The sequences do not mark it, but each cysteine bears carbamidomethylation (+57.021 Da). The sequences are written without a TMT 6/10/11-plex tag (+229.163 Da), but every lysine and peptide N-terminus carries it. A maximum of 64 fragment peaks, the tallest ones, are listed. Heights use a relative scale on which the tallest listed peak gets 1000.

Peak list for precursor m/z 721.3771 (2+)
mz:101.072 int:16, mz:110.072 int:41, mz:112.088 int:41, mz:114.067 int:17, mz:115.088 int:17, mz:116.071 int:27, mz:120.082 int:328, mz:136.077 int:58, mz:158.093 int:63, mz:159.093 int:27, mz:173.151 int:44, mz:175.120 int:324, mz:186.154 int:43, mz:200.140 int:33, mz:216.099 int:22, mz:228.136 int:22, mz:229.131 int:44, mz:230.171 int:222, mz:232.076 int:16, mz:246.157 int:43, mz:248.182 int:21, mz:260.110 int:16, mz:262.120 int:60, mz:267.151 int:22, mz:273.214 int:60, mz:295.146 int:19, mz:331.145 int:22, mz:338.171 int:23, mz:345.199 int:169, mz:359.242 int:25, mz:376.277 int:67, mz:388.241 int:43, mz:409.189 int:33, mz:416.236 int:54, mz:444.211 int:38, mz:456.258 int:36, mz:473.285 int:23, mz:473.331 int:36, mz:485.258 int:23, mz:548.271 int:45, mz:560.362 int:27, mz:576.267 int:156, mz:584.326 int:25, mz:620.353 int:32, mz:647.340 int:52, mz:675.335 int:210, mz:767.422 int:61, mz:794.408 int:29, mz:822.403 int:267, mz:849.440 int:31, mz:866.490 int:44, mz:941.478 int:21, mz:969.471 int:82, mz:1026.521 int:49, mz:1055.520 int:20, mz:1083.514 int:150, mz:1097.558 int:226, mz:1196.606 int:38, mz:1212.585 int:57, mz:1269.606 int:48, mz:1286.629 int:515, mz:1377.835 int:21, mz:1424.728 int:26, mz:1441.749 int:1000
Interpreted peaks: 112.088 is Imm-R-NH3, 120.082 is Imm-F, 158.093 is y1-NH3, 175.120 is y1, 200.140 is internal-NI-CO, 228.136 is internal-NI, 229.131 is y2-NH3, 230.171 is whole tag, 232.076 is internal-AC, 246.157 is y2, 262.120 is internal-FN, 267.151 is internal-FF-CO, 295.146 is internal-FF, 331.145 is internal-ACV, 345.199 is b1, 359.242 is y3, 388.241 is a2, 409.189 is internal-FFN, 416.236 is b2, 456.258 is y4-NH3, 473.285 is y4, 548.271 is a3, 576.267 is b3, 620.353 is y5, 647.340 is a4, 675.335 is b4, 767.422 is y6, 794.408 is a5, 822.403 is b5, 866.490 is y7, 941.478 is a6, 969.471 is b6, 1026.521 is y8, 1055.520 is a7, 1083.514 is b7, 1097.558 is y9, 1196.606 is b8, 1441.749 is prec
Possible sequences:
* DACVFFNIAR | 99%
Precursor error: +0.7 ppm | Matched intensity: 75% | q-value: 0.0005 | From protein: Nitrous-oxide reductase (nosZ, Q59105) | Position in protein: 286-295 | Species: Cupriavidus necator | Precursor neutral mass: 1440.740 Da

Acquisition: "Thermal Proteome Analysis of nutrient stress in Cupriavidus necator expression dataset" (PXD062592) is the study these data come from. The material is from Cupriavidus necator H16. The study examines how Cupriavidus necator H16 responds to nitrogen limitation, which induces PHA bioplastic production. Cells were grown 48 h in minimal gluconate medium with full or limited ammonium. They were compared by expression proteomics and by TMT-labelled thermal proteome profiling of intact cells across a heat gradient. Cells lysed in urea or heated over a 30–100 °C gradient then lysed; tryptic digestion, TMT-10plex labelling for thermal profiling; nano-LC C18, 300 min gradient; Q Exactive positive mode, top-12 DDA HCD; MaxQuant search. Sample conditions: strain: H16; material: cells. The peptides result from digestion with trypsin. Source instrument: Q Exactive. Fragment m/z values are singly charged equivalents where a charge could be assigned, and as recorded otherwise.